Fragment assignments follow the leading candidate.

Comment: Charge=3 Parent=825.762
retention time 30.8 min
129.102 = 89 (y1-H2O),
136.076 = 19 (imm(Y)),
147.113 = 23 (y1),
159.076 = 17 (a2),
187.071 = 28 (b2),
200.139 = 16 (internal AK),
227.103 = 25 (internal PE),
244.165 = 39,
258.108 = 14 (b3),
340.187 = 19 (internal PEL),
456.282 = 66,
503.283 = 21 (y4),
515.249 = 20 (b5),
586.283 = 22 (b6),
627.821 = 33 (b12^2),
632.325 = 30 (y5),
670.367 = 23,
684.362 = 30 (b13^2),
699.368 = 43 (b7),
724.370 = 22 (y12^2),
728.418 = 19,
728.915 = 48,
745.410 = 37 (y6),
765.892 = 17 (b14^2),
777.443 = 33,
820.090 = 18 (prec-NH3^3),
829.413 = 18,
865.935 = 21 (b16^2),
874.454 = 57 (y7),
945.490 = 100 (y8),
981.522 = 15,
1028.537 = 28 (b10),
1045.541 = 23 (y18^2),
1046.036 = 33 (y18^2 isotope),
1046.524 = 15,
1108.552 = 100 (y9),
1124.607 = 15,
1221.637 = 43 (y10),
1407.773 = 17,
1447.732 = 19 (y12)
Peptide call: DAAKEALKSNPELYAEIEEQVK (secure, 99%)
Mods: none | Monoisotopic mass: 2474.2540 Da | Bonds covered: 15 of 21 | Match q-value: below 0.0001 | From protein: Protein RecA (recA, B2UPW5) | Protein positions: 316-337

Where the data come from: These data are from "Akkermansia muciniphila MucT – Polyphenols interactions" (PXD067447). Source organism: Akkermansia muciniphila ATCC BAA-835. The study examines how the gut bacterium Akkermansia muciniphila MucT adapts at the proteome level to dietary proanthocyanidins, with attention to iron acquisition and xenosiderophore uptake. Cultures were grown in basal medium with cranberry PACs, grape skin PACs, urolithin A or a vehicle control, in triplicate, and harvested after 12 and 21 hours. Experimental condition: strain: MucT (ATCC BAA-835); material: cells; medium: basal medium; treatment: vehicle control; time: 12 h. The protease used was trypsin. The fragmentation method was HCD, and the measurements were made on Orbitrap Exploris 480.